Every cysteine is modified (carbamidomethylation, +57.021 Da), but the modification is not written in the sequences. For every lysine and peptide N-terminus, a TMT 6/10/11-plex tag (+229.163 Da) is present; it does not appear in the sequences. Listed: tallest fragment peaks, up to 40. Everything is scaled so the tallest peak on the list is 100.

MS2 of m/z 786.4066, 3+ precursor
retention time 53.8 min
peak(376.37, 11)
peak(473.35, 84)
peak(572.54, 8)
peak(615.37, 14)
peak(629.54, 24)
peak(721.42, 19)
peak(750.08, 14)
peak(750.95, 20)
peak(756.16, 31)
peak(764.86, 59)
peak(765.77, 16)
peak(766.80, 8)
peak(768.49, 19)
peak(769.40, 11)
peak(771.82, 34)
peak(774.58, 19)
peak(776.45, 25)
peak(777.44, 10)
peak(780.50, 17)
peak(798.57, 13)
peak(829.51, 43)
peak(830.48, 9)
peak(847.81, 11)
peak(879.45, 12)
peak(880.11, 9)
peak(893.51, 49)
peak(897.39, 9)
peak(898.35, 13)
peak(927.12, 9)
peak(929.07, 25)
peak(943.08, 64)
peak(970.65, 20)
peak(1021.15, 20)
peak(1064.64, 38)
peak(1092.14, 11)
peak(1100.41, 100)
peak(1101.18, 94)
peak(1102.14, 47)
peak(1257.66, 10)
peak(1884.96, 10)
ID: STSGPRPGCQPSSPCVPK
Confidence: confident
Not ruled out: none in contention
Mods: only the fixed ones | Monoisotopic mass: 2356.2033 Da | Explained intensity: 61% | Bond coverage: 10 of 17 | Protein: TRAF-type zinc finger domain-containing protein 1 (TRAFD1, O14545) | Position in protein: 468-485 | Neutral mass: 2356.198 Da
Peak assignments: 376.37 (y1) | 473.35 (y2) | 572.54 (y3) | 629.54 (b10++) | 721.42 (b12++) | 756.16 (b13-H2O++) | 764.86 (b13++) | 771.82 (y12++) | 780.50 (precursor-H2O+++) | 798.57 (b6-NH3) | 829.51 (y5) | 830.48 (y5 13C) | 893.51 (b15++) | 898.35 (y14++ or y6-H2O) | 927.12 (y15++) | 943.08 (b16++) | 970.65 (y16++) | 1021.15 (y17++) | 1100.41 (y8) | 1257.66 (b10) | 1884.96 (b16)

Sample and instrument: Sample: Homo sapiens. The sample was digested using trypsin. Which instrument and fragmentation? Orbitrap Fusion Lumos and CID. Low-resolution MS/MS; allow 0.5 m/z on fragment masses.